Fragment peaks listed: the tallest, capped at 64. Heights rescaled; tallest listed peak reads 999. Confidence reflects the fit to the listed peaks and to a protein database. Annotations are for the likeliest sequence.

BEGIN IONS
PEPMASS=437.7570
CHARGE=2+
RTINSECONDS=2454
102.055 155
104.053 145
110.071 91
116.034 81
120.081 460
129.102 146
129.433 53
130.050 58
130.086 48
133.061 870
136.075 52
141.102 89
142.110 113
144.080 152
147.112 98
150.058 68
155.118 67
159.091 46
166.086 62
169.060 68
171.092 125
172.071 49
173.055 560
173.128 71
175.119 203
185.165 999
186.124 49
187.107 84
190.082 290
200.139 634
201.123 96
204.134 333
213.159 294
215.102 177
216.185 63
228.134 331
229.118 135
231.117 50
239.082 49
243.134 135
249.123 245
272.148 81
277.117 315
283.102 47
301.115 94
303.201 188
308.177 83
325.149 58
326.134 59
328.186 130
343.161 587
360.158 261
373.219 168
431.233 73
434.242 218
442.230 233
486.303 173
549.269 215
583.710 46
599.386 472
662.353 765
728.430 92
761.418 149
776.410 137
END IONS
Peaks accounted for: 147.11 [y1 +K]; 204.13 [y2 +G]; 303.20 [y3 +V]; 434.24 [y4 +M]; 549.27 [y5 +D]; 662.35 [y6 +L]; 761.42 [y7 +V]; 213.16 [b2 +LV]; 129.10 [y1-H2O]; 130.09 [y1-NH3]; 186.12 [y2-H2O]; 187.11 [y2-NH3]; 185.17 [a2]; 328.19 [VLD internal]; 360.16 [LDM internal]; 104.05 [M immonium]
Proposed sequence: LVLDMVGK
Chance of being right: 0.99
Other possibilities: none close
Precursor mass error: +0.1 ppm
Matched intensity: 33%
Bonds covered: 7 of 7
Protein: Inosine-5'-monophosphate dehydrogenase (guaB, P9WKI7)
Residues: 291-298
Neutral mass: 873.499 Da
Stretches of unproven order: none

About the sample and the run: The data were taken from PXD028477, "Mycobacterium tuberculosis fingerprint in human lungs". Species in the dataset: Homo sapiens and Mycobacterium tuberculosis H37Rv. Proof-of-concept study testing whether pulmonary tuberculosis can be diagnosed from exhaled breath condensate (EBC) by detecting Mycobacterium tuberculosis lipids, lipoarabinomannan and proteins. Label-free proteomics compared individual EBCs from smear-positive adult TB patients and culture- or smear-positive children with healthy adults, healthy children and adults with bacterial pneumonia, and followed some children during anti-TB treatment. The sample: material: exhaled breath condensate; extract: total protein, trypsin digest. The digestion used trypsin. Mass spectrometer: Q Exactive HF-X.